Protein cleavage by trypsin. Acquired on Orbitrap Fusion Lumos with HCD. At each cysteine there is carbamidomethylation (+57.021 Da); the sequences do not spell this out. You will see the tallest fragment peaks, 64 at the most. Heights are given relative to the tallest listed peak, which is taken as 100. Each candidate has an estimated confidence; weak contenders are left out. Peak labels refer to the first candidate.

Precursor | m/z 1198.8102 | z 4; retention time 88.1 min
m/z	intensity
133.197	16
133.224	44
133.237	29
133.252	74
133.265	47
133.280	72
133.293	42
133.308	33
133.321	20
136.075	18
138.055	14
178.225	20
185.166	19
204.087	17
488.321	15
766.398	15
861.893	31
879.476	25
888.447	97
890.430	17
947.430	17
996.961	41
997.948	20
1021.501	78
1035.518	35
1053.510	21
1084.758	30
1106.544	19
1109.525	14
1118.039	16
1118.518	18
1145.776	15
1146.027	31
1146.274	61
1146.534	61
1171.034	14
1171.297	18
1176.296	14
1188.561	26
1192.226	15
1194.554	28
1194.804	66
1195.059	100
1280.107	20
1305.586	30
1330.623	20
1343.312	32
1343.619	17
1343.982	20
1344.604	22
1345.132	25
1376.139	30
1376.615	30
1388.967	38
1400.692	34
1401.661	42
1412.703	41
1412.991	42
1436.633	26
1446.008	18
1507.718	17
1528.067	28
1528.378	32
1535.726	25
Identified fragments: 136.075 is imm. Y | 185.166 is a2 | 488.321 is y4 | 766.398 is b7 | 861.893 is b14^2 | 879.476 is b8 | 947.430 is b16^2 | 996.961 is b17^2 | 1021.501 is y17^2 | 1053.510 is b18^2 | 1106.544 is y9 | 1109.525 is b19-NH3^2 | 1118.039 is b19^2 | 1145.776 is y38^4 | 1146.027 is y38^4 13C | 1146.274 is y38^4 13C2 | 1146.534 is y38^4 13C3 | 1194.554 is precursor-NH3^4 | 1194.804 is precursor-NH3^4 13C | 1195.059 is precursor-NH3^4 13C2 | 1376.139 is b23^2 | 1400.692 is y23^2 | 1535.726 is y26^2
Top candidate: LVMDVAHIHEECCKGNVLECLQDGERVMSYICSQQDILSR, probability 0.90
Mods: only the fixed ones
Mass error: +2.3 ppm
Intensity explained: 39%
Cleavages seen: 11 of 39
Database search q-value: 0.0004
Observed mass: 4791.212 Da